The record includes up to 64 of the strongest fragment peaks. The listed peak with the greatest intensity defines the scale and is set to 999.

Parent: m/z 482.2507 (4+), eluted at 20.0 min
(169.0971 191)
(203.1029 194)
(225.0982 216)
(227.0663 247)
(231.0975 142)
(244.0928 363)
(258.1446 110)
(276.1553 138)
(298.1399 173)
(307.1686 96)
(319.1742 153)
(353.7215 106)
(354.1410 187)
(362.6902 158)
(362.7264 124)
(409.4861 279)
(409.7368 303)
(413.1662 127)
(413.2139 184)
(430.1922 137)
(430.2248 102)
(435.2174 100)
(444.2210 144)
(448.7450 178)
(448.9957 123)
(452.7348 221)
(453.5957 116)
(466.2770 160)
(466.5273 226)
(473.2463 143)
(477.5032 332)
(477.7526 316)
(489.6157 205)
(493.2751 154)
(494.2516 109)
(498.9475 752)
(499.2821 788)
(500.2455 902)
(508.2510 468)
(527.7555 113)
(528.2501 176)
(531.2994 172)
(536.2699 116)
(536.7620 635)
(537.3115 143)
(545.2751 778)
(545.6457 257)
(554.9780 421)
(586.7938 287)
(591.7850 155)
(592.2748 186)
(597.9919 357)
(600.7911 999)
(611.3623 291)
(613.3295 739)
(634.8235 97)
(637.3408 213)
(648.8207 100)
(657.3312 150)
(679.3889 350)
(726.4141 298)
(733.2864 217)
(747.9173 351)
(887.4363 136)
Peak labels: y2 +EK (276.1553); y3 +H (413.2139); y4 +S (500.2455); y5 +I (613.3295); y5(2+) (307.1686); y6 +I (726.4141); b5 (637.3408); b5(2+) (319.1742); b6(2+) +S (362.6902); b7 +Y (887.4363); b7(2+) (444.2210); b8(2+) +Q (508.2510); b9(2+) +G (536.7620); b10(2+) +Q (600.7911); b11(2+) +I (657.3312); y2-18 (258.1446); b7-18(2+) (435.2174); b9-18(2+) (527.7555); b9-17(2+) (528.2501); b10-18(2+) (591.7850); b10-17(2+) (592.2748); b11-17(2+) (648.8207); precursor-18(4+) (477.7526); internal SHE (354.1410)
Best match: ERTIHSYQGQIISHEK 99%
Modifications: none | Theoretical neutral mass: 1924.9755 Da | Matched intensity: 41% | Organism: Homo sapiens | Observed mass: 1924.974 Da

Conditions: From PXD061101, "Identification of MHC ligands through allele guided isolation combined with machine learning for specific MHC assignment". Derived from Homo sapiens. Recorded for this sample: strain: LP-1; material: cell line MHC class I immunopeptides; extract: 50% acetonitrile C18 elution. Enzyme: none (no digestion step). Instrument = Q Exactive; fragmentation = HCD.